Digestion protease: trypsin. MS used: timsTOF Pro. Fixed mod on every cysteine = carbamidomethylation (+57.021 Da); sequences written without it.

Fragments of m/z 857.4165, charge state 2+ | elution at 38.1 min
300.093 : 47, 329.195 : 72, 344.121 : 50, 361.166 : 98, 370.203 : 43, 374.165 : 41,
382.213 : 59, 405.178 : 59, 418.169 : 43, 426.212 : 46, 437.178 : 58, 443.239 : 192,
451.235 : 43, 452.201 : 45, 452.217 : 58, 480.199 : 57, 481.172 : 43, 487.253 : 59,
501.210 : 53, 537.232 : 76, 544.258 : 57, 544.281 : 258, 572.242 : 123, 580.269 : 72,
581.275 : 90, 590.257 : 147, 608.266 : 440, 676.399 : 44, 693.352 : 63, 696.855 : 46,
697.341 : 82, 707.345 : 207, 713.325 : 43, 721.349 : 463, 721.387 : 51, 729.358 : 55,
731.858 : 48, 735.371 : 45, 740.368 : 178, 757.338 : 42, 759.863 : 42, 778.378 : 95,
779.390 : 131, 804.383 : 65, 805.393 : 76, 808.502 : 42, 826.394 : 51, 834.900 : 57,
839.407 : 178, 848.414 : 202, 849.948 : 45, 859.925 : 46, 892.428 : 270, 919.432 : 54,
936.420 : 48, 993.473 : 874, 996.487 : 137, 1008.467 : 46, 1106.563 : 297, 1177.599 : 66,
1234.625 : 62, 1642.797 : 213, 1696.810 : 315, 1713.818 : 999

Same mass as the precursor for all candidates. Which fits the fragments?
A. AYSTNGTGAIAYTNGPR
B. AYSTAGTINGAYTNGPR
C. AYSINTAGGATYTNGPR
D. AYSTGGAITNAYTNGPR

Answer: D, AYSTGGAITNAYTNGPR. The number of matched b and y ions is 10 for A, 8 for B, 10 for C and 17 for D.

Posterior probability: 0.99
Peak assignments:
329.195 → y3
443.239 → y4
544.281 → y5
707.345 → y6
778.378 → y7
892.428 → y8
993.473 → y9
1106.563 → y10
1177.599 → y11
1234.625 → y12
696.855 → y14^2+
740.368 → y15^2+
1642.797 → y16
480.199 → b5
537.232 → b6
608.266 → b7
721.349 → b8
426.212 → y4-NH3
731.858 → y15-NH3^2+
405.178 → b4-H2O
590.257 → b7-H2O
804.383 → b9-H2O
919.432 → b10-NH3
452.217 → a5
848.414 → parent-H2O^2+
1713.818 → parent